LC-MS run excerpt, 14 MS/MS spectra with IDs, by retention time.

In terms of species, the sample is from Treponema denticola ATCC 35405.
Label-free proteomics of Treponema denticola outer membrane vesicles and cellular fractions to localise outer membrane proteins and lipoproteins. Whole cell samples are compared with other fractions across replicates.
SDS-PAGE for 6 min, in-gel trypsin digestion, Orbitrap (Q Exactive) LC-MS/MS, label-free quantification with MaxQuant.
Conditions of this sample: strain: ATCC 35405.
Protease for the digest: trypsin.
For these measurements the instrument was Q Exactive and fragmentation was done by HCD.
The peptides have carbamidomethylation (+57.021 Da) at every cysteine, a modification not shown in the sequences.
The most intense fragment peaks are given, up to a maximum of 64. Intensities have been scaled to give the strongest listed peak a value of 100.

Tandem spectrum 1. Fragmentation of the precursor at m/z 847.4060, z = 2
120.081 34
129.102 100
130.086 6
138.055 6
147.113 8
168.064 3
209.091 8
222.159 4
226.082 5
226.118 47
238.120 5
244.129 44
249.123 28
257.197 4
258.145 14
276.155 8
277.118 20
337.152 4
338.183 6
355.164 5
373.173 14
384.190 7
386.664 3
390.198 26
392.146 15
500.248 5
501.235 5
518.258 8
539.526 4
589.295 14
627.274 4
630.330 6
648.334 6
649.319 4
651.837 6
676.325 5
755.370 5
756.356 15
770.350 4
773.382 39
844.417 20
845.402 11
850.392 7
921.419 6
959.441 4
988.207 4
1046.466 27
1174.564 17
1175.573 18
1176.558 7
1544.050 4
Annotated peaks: 120.08: immonium F, 129.10: y1-H2O, 130.09: y1-NH3, 147.11: y1, 244.13: int. DK, 249.12: a2, 257.20: int. KK, 258.15: y2-H2O, 276.16: y2, 277.12: b2, 373.17: y3-NH3, 384.19: int. PSAQ, 390.20: y3, 392.15: b3, 500.25: y4-H2O, 501.24: y4-NH3, 518.26: y4, 589.30: y5, 627.27: int. PSAQNE, 630.33: b5-H2O, 648.33: b5, 651.84: y12^2, 676.33: y6, 755.37: y7-H2O, 756.36: y7-NH3, 773.38: y7, 844.42: y8, 850.39: b7, 959.44: y9, 1046.47: y10, 1174.56: y11, 1175.57: y11 isotope, 1176.56: b11
Assignment: FEDKKSDAPSAQNEK
Reliability: 0.99
Modifications: none
Elemental formula: C71H112N20O28
Mass error: +1.2 ppm
Explained intensity: 80%

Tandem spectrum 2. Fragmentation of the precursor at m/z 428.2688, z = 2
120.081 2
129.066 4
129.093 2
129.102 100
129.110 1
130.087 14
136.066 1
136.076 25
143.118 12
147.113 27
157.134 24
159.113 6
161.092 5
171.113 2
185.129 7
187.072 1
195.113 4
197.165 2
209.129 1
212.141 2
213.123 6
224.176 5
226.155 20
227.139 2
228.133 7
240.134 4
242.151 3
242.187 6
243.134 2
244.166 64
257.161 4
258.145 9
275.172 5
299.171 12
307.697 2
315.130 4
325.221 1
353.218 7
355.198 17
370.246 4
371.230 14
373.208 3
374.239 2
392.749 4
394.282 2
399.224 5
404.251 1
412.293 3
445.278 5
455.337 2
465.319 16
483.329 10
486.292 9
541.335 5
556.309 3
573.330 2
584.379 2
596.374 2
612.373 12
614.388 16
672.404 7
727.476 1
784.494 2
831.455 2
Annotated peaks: 129.07: b2, 129.10: y1-H2O, 130.09: y1-NH3, 147.11: y1, 226.16: y2-H2O, 227.14: y2-NH3, 242.15: b3, 244.17: y2, 307.70: y5^2, 353.22: b4-NH3, 355.20: y3-H2O, 370.25: b4, 371.23: int. KLE, 373.21: y3, 392.75: y7^2, 412.29: int. GIKL, 455.34: a5, 465.32: b5-H2O, 483.33: b5, 486.29: y4, 584.38: a6, 596.37: y5-H2O, 612.37: b6, 614.39: y5, 727.48: y6, 784.49: y7
Assignment: AGIKLEPK
Reliability: 0.99
Modifications: none
Elemental formula: C39H70N10O11
Mass error: +0.6 ppm
Explained intensity: 65%

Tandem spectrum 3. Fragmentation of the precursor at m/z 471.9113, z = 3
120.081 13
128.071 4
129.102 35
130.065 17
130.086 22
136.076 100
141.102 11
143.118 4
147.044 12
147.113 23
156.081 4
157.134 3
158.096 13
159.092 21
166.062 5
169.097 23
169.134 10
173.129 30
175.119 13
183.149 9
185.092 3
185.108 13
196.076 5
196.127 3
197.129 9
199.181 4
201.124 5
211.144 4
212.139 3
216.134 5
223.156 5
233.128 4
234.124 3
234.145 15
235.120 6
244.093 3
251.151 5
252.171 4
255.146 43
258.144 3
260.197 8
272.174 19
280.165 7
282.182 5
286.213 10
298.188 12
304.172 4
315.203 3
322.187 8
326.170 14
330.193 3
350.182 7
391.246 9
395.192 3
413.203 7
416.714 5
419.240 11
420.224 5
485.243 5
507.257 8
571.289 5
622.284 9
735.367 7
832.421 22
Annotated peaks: 129.10: y1-H2O, 130.09: y1-NH3, 136.08: immonium Y, 147.11: y1, 159.09: immonium W, 216.13: y2-H2O, 233.13: a2, 234.15: y2, 282.18: int. PAI, 322.19: int. AIH, 326.17: int. PLD, 413.20: int. PLDS, 416.71: y7^2, 419.24: int. PAIH, 420.22: y3, 485.24: y8^2, 507.26: y4, 622.28: y5, 735.37: y6, 832.42: y7
Assignment: YPAIHPLDSWSK
Reliability: 0.99
Modifications: none
Elemental formula: C67H96N16O18
Mass error: +2.3 ppm
Explained intensity: 46%

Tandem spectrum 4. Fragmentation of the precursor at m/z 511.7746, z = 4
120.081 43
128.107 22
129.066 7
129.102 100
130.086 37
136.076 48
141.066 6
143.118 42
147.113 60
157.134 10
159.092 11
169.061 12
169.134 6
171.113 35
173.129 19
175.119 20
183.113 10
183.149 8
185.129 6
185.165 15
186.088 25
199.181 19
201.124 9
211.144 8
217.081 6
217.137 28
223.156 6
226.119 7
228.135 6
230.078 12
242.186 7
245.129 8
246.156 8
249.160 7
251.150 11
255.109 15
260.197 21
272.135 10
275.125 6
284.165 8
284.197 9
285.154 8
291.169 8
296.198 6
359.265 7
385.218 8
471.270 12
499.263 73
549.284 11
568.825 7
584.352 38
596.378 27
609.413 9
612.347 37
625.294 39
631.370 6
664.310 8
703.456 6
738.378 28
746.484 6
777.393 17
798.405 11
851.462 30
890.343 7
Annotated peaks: 129.10: y1-H2O, 130.09: y1-NH3, 147.11: y1, 159.09: immonium W, 242.19: y2-H2O, 255.11: b2-NH3, 260.20: y2, 272.14: b2, 359.27: y3, 385.22: b3, 471.27: a4, 499.26: b4, 584.35: a5, 609.41: y5, 612.35: b5, 798.41: b7
Assignment: DRLNLADNEAWHHIVIK
Reliability: 0.99
Modifications: none
Elemental formula: C91H142N28O26
Mass error: +2.1 ppm
Explained intensity: 39%

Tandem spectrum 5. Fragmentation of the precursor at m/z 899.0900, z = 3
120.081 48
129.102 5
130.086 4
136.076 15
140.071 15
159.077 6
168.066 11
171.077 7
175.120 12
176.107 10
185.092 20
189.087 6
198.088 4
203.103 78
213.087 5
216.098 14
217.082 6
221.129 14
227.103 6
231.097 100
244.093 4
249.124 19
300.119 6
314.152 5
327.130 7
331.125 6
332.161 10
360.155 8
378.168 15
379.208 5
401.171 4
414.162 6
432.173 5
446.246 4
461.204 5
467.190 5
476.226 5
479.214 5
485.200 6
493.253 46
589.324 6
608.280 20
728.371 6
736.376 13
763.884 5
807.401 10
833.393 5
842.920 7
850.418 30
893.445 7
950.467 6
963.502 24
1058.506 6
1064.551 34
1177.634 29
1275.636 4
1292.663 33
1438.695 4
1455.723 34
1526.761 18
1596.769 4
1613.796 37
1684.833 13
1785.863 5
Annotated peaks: 120.08: immonium F, 136.08: immonium Y, 159.08: int. AS, 171.08: int. TS-H2O, 175.12: y1, 189.09: int. TS, 198.09: int. NT-H2O, 203.10: a2, 213.09: b2-H2O, 216.10: int. NT, 217.08: int. SE, 221.13: int. FT-CO, 231.10: b2, 244.09: int. EN, 249.12: int. FT, 331.13: int. SEN, 360.16: b3-H2O, 378.17: b3, 379.21: y3, 432.17: int. TSEN, 461.20: b4-H2O, 476.23: y4-NH3, 479.21: b4, 493.25: y4, 589.32: y10^2, 608.28: y5, 728.37: y12^2, 736.38: y6, 763.88: y13^2, 807.40: y14^2, 833.39: y7-NH3, 842.92: y15^2, 850.42: y7, 893.45: y16^2, 950.47: y17^2, 963.50: y8, 1058.51: y19^2, 1064.55: y9, 1177.63: y10, 1275.64: y11-NH3, 1292.66: y11, 1438.70: y12-NH3, 1455.72: y12, 1526.76: y13, 1596.77: y14-NH3, 1613.80: y14, 1684.83: y15
Assignment: TEFTTSENTASAYDLTLNKDNGFR
Reliability: 0.99
Modifications: none
Elemental formula: C115H175N31O44
Mass error: +2.7 ppm
Explained intensity: 86%

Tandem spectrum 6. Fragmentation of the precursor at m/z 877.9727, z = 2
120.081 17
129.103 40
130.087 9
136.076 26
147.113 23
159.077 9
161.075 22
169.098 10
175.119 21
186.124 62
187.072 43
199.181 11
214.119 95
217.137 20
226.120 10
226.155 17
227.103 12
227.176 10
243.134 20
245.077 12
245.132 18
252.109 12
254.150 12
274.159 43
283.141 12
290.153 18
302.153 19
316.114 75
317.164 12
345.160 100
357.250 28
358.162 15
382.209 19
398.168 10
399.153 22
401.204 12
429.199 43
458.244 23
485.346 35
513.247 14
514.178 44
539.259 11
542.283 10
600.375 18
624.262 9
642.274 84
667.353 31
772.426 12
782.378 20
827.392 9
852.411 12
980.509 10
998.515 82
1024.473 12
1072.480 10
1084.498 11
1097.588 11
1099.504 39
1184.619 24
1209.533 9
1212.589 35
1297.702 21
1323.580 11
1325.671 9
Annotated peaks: 129.10: y1-H2O, 130.09: y1-NH3, 147.11: y1, 186.12: a2, 214.12: b2, 317.16: a3, 345.16: b3, 357.25: y3, 399.15: int. PEGD, 458.24: b4, 485.35: y4, 514.18: int. PEGDD, 600.38: y5, 642.27: int. PEGDDK, 772.43: y7, 980.51: y9-H2O, 998.52: y9, 1097.59: y10, 1184.62: y11, 1297.70: y12
Assignment: NVMILSVPEGDDKPLK
Reliability: 0.99
Modifications: none
Elemental formula: C77H131N19O25S
Mass error: +1.4 ppm
Explained intensity: 48%

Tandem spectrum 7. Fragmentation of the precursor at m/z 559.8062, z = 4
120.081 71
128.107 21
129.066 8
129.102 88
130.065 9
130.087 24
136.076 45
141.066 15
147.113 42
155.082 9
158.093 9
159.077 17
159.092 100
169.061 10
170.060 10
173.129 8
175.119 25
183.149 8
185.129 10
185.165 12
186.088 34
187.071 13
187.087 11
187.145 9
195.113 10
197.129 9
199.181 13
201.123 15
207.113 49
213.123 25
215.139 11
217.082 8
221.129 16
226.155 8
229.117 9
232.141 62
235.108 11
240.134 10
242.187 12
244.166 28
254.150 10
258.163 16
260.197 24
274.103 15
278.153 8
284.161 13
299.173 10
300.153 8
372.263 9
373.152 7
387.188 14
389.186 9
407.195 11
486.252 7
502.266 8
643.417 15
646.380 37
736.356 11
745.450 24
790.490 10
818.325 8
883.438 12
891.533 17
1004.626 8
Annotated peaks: 120.08: b2-H2O^2, 129.10: y1-H2O, 130.09: y1-NH3, 136.08: immonium Y, 147.11: y1, 215.14: y6^3, 226.16: y2-H2O, 240.13: b2-NH3, 244.17: y2, 299.17: int. GQI, 372.26: y3, 407.20: int. TFGT, 643.42: y6, 790.49: y7, 818.33: b7-NH3, 891.53: y8, 1004.63: y9
Assignment: QKYGDENVGQIITFGTLKPK
Reliability: 0.90
Modifications: none
Elemental formula: C101H162N26O31
Mass error: +2.6 ppm
Explained intensity: 34%

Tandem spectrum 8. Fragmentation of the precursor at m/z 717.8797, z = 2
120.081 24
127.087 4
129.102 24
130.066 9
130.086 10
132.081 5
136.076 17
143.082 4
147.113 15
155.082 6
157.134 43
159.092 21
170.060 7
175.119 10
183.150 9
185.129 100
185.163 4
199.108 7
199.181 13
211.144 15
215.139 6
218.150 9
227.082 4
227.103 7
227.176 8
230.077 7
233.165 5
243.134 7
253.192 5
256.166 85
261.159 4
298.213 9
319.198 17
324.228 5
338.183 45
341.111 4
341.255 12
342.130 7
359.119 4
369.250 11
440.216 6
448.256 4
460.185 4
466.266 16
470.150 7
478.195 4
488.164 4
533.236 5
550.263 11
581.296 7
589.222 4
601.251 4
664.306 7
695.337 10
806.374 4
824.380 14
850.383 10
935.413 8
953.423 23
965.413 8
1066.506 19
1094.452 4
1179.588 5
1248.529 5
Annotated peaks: 120.08: immonium F, 129.10: y1-H2O, 130.09: y1-NH3, 143.08: int. AA, 147.11: y1, 157.13: a2, 185.13: b2, 199.18: int. LL-CO, 215.14: int. LE-CO, 218.15: y2, 227.18: int. LL, 230.08: int. ND, 243.13: int. LE, 256.17: b3, 298.21: int. ALL, 319.20: y3, 341.11: int. END-H2O, 341.26: a4, 359.12: int. END, 369.25: b4, 448.26: y4-H2O, 466.27: y4, 478.20: int. NDFT, 488.16: int. EEND, 581.30: y5, 695.34: y6, 806.37: y7-H2O, 824.38: y7, 935.41: y8-H2O, 953.42: y8, 1066.51: y9, 1179.59: y10
Assignment: IAALLEENDFTAK
Reliability: 0.99
Modifications: none
Elemental formula: C64H103N15O22
Mass error: +3.2 ppm
Explained intensity: 66%
Probably mixed in: WGPEDWNPDYR (2+), giving 175.12: y1, 338.18: y2, 550.26: y4, 664.31: y5, 850.38: y6, 965.41: y7, 1094.45: y8, 1248.53: y10

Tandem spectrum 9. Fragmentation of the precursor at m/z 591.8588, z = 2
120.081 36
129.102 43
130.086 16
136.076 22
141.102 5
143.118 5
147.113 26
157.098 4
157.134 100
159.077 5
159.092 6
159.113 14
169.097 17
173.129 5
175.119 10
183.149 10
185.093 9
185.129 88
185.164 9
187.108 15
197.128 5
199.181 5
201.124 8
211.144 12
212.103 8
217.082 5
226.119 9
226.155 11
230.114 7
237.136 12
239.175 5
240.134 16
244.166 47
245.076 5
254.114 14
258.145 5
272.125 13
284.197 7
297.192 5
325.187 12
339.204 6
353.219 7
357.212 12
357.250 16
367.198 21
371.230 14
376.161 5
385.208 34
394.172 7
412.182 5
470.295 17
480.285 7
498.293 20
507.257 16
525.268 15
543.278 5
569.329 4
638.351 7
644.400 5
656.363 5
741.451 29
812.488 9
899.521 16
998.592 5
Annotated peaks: 129.10: y1-H2O, 130.09: y1-NH3, 141.10: int. AP-CO, 147.11: y1, 157.10: int. PS-CO, 157.13: a2, 159.08: int. SA, 159.11: int. VS-CO, 169.10: int. AP, 173.13: int. SL-CO, 183.15: int. LP-CO, 185.09: int. PS, 185.13: b2, 187.11: int. VS, 201.12: int. SL, 211.14: int. LP, 226.16: y2-H2O, 240.13: int. VSA-H2O, 244.17: y2, 254.11: int. PSS-H2O, 258.15: int. VSA, 272.13: int. PSS, 284.20: b3, 353.22: b4-H2O, 357.25: y3, 371.23: b4, 385.21: int. PSSL, 498.29: int. PSSLL, 644.40: y6, 741.45: y7, 812.49: y8, 899.52: y9, 998.59: y10
Assignment: ALVSAPSSLLPK
Reliability: 0.99
Modifications: none
Elemental formula: C54H95N13O16
Mass error: +0.9 ppm
Explained intensity: 68%

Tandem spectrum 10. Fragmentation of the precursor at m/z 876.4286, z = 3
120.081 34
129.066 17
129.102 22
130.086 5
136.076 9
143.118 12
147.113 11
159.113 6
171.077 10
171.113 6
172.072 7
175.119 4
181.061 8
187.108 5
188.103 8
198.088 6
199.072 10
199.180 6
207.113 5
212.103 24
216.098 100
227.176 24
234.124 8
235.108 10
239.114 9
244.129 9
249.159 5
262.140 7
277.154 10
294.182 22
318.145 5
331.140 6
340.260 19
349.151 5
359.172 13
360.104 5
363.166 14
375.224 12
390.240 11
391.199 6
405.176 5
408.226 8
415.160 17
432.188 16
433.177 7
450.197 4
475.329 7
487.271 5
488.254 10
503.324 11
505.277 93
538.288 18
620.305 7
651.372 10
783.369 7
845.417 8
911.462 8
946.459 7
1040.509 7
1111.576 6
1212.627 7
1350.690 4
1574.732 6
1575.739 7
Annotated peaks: 120.08: immonium F, 129.10: y1-H2O, 130.09: y1-NH3, 136.08: immonium Y, 143.12: int. GI-CO, 147.11: y1, 159.11: int. SV-CO, 171.11: int. GI, 187.11: int. SV, 188.10: a2, 198.09: b2-H2O, 199.07: b2-NH3, 207.11: int. FS-CO, 212.10: int. PN, 216.10: b2, 235.11: int. FS, 239.11: int. TH, 244.13: int. SVG, 277.15: y2-NH3, 294.18: y2, 331.14: int. NFS-H2O, 349.15: int. NFS, 359.17: int. PNF, 360.10: int. EDD, 363.17: b3, 391.20: y3-NH3, 408.23: y3, 432.19: b4-H2O, 433.18: b4-NH3, 450.20: b4, 488.25: y4-NH3, 505.28: y4, 620.31: y5, 783.37: y6, 911.46: y7, 1111.58: y9, 1212.63: y10
Assignment: TNFSVGIEDDVTHTSIKYDPNFK
Reliability: 0.99
Modifications: none
Elemental formula: C117H175N29O40
Mass error: +3.4 ppm
Explained intensity: 68%

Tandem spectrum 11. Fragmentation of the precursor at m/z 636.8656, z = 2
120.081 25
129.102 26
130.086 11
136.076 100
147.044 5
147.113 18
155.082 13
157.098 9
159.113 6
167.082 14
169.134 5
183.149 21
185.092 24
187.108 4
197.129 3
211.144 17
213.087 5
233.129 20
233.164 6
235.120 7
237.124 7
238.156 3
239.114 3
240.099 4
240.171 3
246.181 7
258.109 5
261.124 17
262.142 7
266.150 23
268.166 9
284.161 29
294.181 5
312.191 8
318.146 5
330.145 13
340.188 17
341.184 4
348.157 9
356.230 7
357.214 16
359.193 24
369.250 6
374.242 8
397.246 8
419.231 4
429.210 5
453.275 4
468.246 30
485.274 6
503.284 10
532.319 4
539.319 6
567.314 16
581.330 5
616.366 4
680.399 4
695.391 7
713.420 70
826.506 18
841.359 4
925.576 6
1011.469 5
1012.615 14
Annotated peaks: 129.10: y1-H2O, 130.09: y1-NH3, 136.08: immonium Y, 147.11: y1, 157.10: int. PS-CO, 159.11: int. SV-CO, 167.08: int. PS-H2O, 183.15: int. LP-CO, 185.09: int. PS, 187.11: int. SV, 211.14: int. LP, 233.13: a2, 240.10: int. EQ-H2O, 246.18: y2, 258.11: int. EQ, 261.12: b2, 266.15: int. PSV-H2O, 284.16: int. PSV, 330.15: b3-H2O, 340.19: int. PLE, 348.16: b3, 356.23: y3-H2O, 357.21: y6^2, 374.24: y3, 397.25: int. PSVL, 429.21: b4-H2O, 453.28: int. LPLE, 468.25: int. PLEQ, 485.27: y4-H2O, 503.28: y4, 567.31: int. PLEQV, 616.37: y5, 713.42: y6, 826.51: y7, 925.58: y8, 1012.62: y9
Assignment: YPSVLPLEQVK
Reliability: 0.99
Modifications: none
Elemental formula: C60H97N13O17
Mass error: +3.2 ppm
Explained intensity: 76%

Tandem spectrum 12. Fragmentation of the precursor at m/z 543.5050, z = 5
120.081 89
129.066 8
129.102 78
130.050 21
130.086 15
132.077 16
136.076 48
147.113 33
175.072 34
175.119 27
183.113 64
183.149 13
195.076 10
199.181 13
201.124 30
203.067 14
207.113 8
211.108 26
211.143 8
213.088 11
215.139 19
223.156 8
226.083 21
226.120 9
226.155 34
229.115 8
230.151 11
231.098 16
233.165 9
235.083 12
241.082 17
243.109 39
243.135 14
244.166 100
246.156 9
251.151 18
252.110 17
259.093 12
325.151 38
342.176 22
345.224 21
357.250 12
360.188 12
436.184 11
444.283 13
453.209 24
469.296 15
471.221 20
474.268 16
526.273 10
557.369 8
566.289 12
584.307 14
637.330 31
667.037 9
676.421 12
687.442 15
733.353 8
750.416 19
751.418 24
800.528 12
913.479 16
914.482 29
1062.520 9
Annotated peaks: 129.10: y1-H2O, 130.09: y1-NH3, 147.11: y1, 201.12: a2, 211.11: b2-H2O, 226.16: y2-H2O, 244.17: y2, 325.15: b3-H2O, 342.18: int. VNQ, 357.25: y3, 444.28: int. LTTK, 453.21: b4-H2O, 469.30: y8^2, 471.22: b4, 566.29: b5-H2O, 584.31: b5, 687.44: y6, 800.53: y7
Assignment: EVNQLIEEETNKVLHHLTTKLPK
Reliability: 0.90
Modifications: none
Elemental formula: C120H201N33O38
Mass error: +2.8 ppm
Explained intensity: 37%
Probably mixed in: DSFLNHYIYEVAR (3+), giving 175.12: y1, 203.07: b2, 246.16: y2, 345.22: y3, 474.27: y4, 637.33: y5, 750.42: y6, 913.48: y7

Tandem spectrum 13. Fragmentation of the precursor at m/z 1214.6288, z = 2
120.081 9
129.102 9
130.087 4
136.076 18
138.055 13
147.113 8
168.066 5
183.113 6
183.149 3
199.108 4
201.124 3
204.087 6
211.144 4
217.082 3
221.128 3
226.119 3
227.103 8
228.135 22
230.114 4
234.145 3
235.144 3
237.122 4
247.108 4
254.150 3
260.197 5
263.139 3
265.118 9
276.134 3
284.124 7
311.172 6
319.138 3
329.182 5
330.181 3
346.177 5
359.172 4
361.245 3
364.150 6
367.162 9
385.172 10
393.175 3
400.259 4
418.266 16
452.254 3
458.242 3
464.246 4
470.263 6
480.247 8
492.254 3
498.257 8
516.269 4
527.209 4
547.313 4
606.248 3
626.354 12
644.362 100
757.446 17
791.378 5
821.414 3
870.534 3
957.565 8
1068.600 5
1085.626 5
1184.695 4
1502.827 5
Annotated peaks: 120.08: immonium F, 129.10: y1-H2O, 130.09: y1-NH3, 136.08: immonium Y, 147.11: y1, 183.11: int. SL-H2O, 183.15: int. LP-CO, 199.11: int. PE-CO, 201.12: int. SL, 211.14: int. LP, 217.08: int. DT, 227.10: int. PE, 228.14: b3, 230.11: int. TAG, 235.14: int. VY-CO, 237.12: int. YT-CO, 247.11: int. YT-H2O, 260.20: y2, 263.14: int. VY, 265.12: int. YT, 284.12: int. PEG, 311.17: int. QSL-H2O, 319.14: int. GNF, 329.18: int. QSL, 361.25: y3, 364.15: int. TFD, 385.17: int. PEGT, 400.26: y4-H2O, 418.27: y4, 492.25: b5, 498.26: int. PEGTL, 547.31: y5, 626.35: y6-H2O, 644.36: y6, 757.45: y7, 870.53: y8, 957.57: y9, 1068.60: y10-NH3, 1085.63: y10, 1184.70: y11, 1502.83: y14
Assignment: GAVYTFDTAGNFVQSLLPEGTLK
Reliability: 0.95
Could also be: GAVTYFDTAGNFVQSLLPEGTLK - 0.05
Two adjacent residues could be the other way round.
Modifications: none
Elemental formula: C111H170N26O35
Mass error: +4.5 ppm
Explained intensity: 78%

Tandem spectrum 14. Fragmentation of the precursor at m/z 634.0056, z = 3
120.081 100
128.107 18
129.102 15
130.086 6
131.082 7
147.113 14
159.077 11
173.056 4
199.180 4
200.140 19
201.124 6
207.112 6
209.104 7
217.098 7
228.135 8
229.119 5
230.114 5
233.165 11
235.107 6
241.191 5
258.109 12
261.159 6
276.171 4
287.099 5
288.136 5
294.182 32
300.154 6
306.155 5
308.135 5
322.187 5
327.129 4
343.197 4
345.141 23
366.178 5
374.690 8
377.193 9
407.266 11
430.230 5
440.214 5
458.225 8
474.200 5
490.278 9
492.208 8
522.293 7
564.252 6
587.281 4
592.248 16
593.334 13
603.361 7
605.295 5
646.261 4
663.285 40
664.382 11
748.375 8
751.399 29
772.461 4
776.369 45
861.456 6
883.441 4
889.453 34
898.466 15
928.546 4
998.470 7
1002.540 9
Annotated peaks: 120.08: immonium F, 129.10: y1-H2O, 130.09: y1-NH3, 131.08: int. SA-CO, 147.11: y1, 159.08: int. SA, 173.06: b2, 201.12: int. DI-CO, 207.11: int. FS-CO, 209.10: int. AH, 217.10: int. FS-H2O, 229.12: int. DI, 230.11: int. SAA, 233.17: int. LF-CO, 235.11: int. FS, 258.11: int. AAD, 261.16: int. LF, 276.17: y2-H2O, 287.10: b3, 294.18: y2, 300.15: int. ADI, 306.16: int. PAH, 322.19: int. HAL, 345.14: int. SAAD, 377.19: int. PAHA, 407.27: y3, 490.28: int. PAHAL, 522.29: y4, 564.25: a6, 592.25: b6, 593.33: y5, 603.36: int. PAHALL, 646.26: b7-NH3, 663.29: b7, 748.38: a8, 751.40: y7, 776.37: b8, 861.46: a9, 889.45: b9, 898.47: y8, 1002.54: b10
Assignment: DGNPAHALLLFSAADIFK
Reliability: 0.99
Modifications: none
Elemental formula: C88H134N22O25
Mass error: +3.1 ppm
Explained intensity: 79%